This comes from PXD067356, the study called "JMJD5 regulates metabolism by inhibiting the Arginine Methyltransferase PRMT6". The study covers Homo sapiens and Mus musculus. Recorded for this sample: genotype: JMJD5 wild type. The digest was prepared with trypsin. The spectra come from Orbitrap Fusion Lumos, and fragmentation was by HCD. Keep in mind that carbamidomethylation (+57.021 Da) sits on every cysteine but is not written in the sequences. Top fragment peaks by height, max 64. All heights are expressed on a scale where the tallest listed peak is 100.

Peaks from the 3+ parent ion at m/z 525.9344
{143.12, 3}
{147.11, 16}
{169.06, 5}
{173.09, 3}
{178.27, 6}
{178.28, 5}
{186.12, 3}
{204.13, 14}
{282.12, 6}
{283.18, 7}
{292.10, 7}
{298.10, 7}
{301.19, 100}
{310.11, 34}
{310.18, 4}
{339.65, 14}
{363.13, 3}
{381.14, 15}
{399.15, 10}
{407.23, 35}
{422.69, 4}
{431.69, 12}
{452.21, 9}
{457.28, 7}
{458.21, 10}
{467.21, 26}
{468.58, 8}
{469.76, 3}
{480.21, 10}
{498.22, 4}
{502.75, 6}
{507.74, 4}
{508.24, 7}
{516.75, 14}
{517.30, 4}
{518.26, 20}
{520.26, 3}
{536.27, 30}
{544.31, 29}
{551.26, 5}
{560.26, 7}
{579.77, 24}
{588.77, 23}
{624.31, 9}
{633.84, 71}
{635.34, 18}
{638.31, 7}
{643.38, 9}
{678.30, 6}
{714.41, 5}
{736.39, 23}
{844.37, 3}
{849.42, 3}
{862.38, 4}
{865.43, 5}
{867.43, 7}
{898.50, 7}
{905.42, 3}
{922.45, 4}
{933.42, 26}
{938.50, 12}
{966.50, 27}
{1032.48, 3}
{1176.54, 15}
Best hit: DGHPRDPSAVSGVPGK
Confidence: 99%
Competing matches: -
Modified residues: none; Monoisotopic mass: 1574.7801 Da; Mass error: +0.8 ppm; Bonds covered: 11 of 15; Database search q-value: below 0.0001; Taxon: Homo sapiens; Precursor neutral mass: 1574.781 Da
Ions assigned:
147.11 → y1
186.12 → y2-H2O
204.13 → y2
282.12 → a3
283.18 → y3-H2O
292.10 → b3-H2O
301.19 → y3
310.11 → b3
339.65 → b6²⁺
422.69 → b8-H2O²⁺
431.69 → b8²⁺
457.28 → y5
458.21 → b9-H2O²⁺
467.21 → b9²⁺
468.58 → y14³⁺
507.74 → b10-H2O²⁺
516.75 → b10²⁺
544.31 → y6
551.26 → b11-H2O²⁺
560.26 → b11²⁺
579.77 → b12-H2O²⁺
588.77 → b12²⁺
624.31 → internal PRDPSA
633.84 → y13²⁺
638.31 → b13²⁺
643.38 → y7
678.30 → b6
714.41 → y8
844.37 → b8-H2O
862.38 → b8
898.50 → y10
905.42 → a9
933.42 → b9
1032.48 → b10
1176.54 → b12
Probably mixed in: EGETVEPYK/2 at m/z 526.25, with y2 310.18, y3 407.23, y4 536.27, y5 635.34, y6 736.39, y7 865.43, y8 922.45